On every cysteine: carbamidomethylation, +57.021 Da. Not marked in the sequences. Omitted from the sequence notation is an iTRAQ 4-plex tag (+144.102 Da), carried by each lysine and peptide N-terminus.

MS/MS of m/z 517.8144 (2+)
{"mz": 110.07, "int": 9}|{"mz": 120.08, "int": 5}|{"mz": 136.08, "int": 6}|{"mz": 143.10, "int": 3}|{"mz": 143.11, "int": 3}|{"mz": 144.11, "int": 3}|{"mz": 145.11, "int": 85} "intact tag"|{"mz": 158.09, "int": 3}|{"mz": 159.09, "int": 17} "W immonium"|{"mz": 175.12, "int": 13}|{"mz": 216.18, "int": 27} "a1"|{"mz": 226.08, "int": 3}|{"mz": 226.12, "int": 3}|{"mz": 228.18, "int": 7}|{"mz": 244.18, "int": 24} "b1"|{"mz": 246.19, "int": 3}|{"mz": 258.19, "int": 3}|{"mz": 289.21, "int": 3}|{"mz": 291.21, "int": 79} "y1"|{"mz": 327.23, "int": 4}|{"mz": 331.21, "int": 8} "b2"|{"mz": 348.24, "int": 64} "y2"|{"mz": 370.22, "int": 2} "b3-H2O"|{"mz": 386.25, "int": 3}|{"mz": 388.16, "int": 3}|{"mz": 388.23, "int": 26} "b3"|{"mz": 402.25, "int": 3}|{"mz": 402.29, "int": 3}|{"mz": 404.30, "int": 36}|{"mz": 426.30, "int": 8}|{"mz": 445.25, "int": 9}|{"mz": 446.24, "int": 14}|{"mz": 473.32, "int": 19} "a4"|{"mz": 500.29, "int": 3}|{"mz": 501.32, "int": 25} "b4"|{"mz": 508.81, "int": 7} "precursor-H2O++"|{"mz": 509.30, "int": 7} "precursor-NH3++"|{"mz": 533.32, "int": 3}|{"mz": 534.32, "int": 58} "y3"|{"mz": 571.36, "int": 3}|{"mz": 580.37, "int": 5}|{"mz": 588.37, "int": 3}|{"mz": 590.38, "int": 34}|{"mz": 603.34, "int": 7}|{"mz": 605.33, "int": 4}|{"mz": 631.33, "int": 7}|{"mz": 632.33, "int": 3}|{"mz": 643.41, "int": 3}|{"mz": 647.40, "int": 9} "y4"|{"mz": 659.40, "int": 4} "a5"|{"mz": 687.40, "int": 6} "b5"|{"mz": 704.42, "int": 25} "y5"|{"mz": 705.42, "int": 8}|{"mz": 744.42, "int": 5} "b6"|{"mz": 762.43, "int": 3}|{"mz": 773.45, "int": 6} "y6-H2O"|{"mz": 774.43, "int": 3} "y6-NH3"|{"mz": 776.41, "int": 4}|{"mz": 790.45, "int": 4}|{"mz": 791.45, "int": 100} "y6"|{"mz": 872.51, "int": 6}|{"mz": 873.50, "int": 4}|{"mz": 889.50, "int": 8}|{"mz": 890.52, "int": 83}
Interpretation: VSGLWGK
P(correct): 99%
Lower-ranked matches: none
PTMs: only the fixed ones
Molecular formula: C43[13C]6H79N11[15N]2O11
Error: -2.1 ppm
Matched intensity: 64%
Bond coverage: 6 of 6
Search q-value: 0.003
Peptide ends: one end was not made by the enzyme
Order taken from the database: none

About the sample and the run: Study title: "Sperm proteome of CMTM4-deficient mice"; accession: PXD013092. Taxonomy: Mus musculus. Sample details: material: sperm; itraq mix: Cmtm4 knockout and wild type. Protein cleavage by trypsin. The experiment used Q Exactive as its mass spectrometer.